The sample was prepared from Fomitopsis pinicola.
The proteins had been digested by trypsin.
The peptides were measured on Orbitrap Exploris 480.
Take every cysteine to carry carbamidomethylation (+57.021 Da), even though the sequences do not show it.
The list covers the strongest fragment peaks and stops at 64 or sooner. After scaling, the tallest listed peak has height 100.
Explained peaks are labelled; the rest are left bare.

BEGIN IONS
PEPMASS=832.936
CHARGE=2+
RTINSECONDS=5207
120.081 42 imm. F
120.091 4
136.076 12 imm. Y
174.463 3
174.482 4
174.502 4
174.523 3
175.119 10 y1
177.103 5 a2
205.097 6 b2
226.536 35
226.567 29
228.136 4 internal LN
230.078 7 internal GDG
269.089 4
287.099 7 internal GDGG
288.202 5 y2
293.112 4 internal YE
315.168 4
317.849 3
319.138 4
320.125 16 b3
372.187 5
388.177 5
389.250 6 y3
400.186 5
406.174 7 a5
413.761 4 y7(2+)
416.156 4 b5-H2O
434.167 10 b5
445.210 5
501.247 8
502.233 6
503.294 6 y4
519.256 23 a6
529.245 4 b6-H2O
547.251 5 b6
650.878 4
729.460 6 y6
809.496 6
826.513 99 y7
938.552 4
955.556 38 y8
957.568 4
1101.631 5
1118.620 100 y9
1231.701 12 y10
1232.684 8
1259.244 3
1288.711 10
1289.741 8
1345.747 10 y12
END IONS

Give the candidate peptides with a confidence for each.
FGDGGIYEPLLNTIR [0.99]

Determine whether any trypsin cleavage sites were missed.
None were missed.

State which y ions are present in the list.
y1, y2, y3, y4, y6, y7, y8, y9, y10 and y12.